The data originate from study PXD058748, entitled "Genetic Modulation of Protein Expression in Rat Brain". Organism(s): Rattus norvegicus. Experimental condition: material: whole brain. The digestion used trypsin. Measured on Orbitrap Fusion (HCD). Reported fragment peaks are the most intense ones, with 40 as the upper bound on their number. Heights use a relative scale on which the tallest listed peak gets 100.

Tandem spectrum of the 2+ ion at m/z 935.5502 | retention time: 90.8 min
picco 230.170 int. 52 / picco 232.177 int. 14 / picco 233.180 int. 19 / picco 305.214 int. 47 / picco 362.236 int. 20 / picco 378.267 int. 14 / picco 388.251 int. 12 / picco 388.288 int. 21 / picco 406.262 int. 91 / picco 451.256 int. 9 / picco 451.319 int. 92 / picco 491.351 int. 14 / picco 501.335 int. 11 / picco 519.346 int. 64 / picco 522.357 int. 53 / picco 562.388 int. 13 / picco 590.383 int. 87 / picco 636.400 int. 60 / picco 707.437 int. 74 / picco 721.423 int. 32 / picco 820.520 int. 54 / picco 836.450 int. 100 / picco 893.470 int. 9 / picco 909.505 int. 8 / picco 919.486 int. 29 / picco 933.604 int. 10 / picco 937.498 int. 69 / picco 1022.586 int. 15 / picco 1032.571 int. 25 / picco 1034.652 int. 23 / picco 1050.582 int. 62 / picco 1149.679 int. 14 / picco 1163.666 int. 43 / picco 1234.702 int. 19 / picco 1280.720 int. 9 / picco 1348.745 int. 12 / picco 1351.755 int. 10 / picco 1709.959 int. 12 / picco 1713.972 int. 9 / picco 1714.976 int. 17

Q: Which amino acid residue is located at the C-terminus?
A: Lysine, written K.

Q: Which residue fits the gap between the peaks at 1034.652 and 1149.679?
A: The gap equals 115.027 and corresponds to aspartate (D), which has a residue mass of 115.027.

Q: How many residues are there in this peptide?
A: Residues: 12.

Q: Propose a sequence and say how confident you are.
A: [TMTpro]-TLAMDTILANAK[TMTpro]
Estimated probability: 0.99

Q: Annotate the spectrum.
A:
- 305.214: cleaved tag
- 378.267: a1+
- 406.262: b1+
- 451.319: y1+
- 491.351: a2+
- 501.335: b2-H2O+
- 519.346: b2+
- 522.357: y2+
- 562.388: a3+
- 590.383: b3+
- 636.400: y3+
- 707.437: y4+
- 721.423: b4+
- 820.520: y5+
- 836.450: b5+
- 909.505: a6+
- 919.486: b6-H2O+
- 933.604: y6+
- 937.498: b6+
- 1022.586: a7+
- 1032.571: b7-H2O+
- 1034.652: y7+
- 1050.582: b7+
- 1149.679: y8+
- 1163.666: b8+
- 1234.702: b9+
- 1280.720: y9+
- 1348.745: b10+
- 1351.755: y10+